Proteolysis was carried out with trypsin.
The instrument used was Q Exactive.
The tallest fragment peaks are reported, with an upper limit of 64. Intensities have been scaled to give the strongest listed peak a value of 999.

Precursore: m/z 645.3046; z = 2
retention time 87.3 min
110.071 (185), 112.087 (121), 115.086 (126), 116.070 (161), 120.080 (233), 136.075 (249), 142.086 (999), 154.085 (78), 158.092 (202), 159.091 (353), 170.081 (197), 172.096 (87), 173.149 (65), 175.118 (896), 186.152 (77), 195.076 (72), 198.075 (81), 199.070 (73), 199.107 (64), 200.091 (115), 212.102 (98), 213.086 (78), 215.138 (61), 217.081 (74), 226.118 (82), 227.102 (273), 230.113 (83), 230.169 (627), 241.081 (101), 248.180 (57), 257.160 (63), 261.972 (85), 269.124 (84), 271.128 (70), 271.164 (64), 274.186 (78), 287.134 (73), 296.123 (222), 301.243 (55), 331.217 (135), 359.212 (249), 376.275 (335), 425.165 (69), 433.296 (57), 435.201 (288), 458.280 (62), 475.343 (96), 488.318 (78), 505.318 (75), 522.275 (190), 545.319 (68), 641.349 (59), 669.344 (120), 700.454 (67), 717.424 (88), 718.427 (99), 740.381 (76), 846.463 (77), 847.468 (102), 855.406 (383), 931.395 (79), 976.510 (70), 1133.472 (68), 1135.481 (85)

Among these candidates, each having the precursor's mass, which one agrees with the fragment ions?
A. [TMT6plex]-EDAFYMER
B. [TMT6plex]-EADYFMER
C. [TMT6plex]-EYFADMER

The answer is [TMT6plex]-EYFADMER, option C.

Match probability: 99%
Peak labels: 112.09 = imm(R-17), 120.08 = imm(F), 136.08 = imm(Y), 158.09 = y1-17, 175.12 = y1, 230.17 = tag ion, 287.13 = y2-17, 331.22 = a1, 359.21 = b1, 435.20 = y3, 522.28 = b2, 641.35 = a3, 669.34 = b3, 740.38 = b4, 855.41 = b5, 931.40 = y7